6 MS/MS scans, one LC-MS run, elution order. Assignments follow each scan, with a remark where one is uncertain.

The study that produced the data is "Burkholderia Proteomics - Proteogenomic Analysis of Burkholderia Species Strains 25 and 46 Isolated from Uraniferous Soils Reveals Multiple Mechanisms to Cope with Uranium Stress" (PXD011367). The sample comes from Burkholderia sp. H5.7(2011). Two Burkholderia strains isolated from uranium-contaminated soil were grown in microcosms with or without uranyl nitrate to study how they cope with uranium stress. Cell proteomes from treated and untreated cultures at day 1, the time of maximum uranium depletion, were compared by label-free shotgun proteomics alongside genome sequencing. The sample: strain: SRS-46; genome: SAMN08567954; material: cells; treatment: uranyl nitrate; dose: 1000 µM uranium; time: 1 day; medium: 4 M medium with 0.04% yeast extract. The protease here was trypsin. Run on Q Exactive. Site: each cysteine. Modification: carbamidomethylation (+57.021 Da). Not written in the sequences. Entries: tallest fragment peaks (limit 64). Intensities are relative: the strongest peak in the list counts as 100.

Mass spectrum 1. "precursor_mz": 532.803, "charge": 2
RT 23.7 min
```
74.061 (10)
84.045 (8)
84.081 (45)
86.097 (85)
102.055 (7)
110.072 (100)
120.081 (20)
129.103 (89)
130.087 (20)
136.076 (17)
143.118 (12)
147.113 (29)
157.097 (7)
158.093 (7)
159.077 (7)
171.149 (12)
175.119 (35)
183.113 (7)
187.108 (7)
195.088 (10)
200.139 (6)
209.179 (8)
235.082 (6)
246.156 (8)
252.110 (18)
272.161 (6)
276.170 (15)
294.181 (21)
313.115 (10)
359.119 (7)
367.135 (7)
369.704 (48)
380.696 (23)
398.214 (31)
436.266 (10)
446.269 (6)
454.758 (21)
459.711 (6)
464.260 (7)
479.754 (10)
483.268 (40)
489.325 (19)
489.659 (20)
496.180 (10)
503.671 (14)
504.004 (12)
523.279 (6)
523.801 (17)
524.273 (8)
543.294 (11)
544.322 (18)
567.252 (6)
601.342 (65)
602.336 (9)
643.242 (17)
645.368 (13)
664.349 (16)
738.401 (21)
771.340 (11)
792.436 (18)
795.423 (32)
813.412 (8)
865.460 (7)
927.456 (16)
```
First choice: unidentified

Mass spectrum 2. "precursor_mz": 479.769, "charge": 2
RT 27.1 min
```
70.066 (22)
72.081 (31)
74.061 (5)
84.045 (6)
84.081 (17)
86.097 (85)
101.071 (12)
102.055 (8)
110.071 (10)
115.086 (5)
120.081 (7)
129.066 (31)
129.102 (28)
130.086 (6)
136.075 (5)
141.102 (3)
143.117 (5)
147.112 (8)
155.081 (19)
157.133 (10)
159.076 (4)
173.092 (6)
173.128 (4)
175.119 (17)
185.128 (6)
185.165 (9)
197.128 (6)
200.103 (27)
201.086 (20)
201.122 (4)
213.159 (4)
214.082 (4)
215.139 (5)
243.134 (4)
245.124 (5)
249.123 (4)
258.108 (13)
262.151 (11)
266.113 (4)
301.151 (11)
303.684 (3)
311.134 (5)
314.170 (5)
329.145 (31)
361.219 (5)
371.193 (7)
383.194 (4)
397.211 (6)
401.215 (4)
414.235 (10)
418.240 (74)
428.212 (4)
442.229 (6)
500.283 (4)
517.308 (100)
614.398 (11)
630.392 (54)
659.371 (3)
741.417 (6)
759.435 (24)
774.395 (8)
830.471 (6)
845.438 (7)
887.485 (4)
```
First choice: AGAEIVGVSR - very strong
Explained intensity: 74%
Peak annotations: Imm-V at 72.081; Imm-E-H2O at 84.045; Imm-L/I at 86.097; a2 at 101.071; Imm-E at 102.055; b2 at 129.066; int AE-CO at 173.092; y1 at 175.119; int IV-CO at 185.165; b3 at 200.103; int AE at 201.086; int IV at 213.159; int EI-CO at 215.139; int EI at 243.134; y2-NH3 at 245.124; int GAE at 258.108; y2 at 262.151; a4 at 301.151; b4-H2O at 311.134; int AEI at 314.170; b4 at 329.145; y3 at 361.219; int GAEI at 371.193; y4-NH3 at 401.215; a5 at 414.235; y4 at 418.240; b5 at 442.229; y5-NH3 at 500.283; y5 at 517.308; y6 at 630.392; y7-H2O at 741.417; y7 at 759.435; y8 at 830.471; y9 at 887.485

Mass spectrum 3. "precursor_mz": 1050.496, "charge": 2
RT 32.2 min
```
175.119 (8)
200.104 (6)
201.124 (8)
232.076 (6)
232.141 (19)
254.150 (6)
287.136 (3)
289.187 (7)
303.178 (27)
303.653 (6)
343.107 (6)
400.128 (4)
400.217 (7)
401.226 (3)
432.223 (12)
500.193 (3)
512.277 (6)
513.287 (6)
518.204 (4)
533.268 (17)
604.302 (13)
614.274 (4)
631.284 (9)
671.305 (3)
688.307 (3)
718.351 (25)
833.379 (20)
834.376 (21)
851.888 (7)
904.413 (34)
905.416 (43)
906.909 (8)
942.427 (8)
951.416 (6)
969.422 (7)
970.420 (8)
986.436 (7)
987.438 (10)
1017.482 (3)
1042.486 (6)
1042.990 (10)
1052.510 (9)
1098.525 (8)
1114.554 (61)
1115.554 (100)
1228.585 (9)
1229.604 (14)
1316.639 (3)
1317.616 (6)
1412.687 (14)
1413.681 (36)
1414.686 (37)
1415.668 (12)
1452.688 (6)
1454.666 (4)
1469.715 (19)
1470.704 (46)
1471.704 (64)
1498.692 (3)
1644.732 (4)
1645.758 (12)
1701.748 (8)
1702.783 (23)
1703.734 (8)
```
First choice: not identified

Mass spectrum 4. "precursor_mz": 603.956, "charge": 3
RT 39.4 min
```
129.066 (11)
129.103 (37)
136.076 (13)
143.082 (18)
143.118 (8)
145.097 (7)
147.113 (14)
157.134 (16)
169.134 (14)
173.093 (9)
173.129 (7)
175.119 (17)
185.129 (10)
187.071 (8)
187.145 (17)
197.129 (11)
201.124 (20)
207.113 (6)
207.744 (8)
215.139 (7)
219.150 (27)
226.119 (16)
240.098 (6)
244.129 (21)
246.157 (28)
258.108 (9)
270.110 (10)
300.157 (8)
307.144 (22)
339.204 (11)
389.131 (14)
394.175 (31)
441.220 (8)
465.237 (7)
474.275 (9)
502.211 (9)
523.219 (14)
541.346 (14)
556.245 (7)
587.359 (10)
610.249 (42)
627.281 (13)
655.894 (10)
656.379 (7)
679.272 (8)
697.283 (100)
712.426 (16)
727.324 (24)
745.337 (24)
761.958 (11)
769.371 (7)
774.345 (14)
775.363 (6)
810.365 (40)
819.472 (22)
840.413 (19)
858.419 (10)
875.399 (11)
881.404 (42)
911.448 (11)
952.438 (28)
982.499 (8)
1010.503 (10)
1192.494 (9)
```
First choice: no peptide assigned

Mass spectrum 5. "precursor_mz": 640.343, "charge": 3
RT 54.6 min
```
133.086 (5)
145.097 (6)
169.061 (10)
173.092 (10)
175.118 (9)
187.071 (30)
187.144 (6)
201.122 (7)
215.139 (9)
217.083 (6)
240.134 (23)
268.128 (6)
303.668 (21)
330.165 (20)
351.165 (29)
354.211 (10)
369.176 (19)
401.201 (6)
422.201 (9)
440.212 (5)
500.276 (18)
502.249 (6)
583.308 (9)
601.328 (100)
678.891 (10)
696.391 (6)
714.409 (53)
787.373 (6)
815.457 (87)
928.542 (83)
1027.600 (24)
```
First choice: IDGKPVWHTGNLTPLDR - strong
Explained intensity: 46%
Peak annotations: y1 at 175.118; int LT-CO at 187.144; a2 at 201.122; int LT at 215.139; b3-H2O at 268.128; y4 at 500.276; y5 at 601.328; y6-H2O at 696.391; y6 at 714.409; b15 2+ at 815.457

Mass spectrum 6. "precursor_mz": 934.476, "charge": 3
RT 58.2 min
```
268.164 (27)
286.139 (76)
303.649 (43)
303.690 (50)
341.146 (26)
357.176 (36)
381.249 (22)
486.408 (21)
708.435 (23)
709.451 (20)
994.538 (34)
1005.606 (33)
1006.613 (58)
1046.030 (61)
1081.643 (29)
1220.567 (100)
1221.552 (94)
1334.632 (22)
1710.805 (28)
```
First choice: unassigned